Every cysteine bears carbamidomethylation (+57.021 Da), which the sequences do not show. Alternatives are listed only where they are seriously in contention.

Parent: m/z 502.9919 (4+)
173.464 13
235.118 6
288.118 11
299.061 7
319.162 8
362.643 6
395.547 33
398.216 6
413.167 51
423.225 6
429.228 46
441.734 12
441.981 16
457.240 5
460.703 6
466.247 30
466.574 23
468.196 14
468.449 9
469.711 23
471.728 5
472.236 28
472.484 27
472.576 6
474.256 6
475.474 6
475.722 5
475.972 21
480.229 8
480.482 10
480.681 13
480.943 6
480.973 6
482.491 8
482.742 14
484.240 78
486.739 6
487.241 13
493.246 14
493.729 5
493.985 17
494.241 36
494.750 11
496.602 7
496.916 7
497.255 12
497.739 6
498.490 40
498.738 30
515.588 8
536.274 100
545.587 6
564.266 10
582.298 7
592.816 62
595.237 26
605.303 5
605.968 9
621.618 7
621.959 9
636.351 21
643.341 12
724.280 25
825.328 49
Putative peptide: RAEVGKDESVITEEM(+15.99)N(+0.98)GK (0.70)
Observed mass: 2007.938 Da
Peak labels:
b10++	536.274
b11++	592.816
y7++	413.167
y7	825.328
b12+++	429.228
prec-H2O++++	498.490
b11+++	395.547
prec-NH3++++	498.738
y5	595.237
y6	724.280
y8++	469.711
b12++	643.341
b15+++	564.266
y3	319.162
b17+++	621.618
y6++	362.643
y8-H2O++	460.703
b9++	486.739

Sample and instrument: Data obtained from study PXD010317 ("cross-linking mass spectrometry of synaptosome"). The sample derives from Mus musculus. Conditions of this sample: run type: fraction series; strain: C57BL/6; material: hippocampus; extract: synaptosome fraction; treatment: DSSO cross-linking; fraction: SCX fraction 18. Protein digestion was performed with trypsin. Measured on LTQ Orbitrap Elite (CID).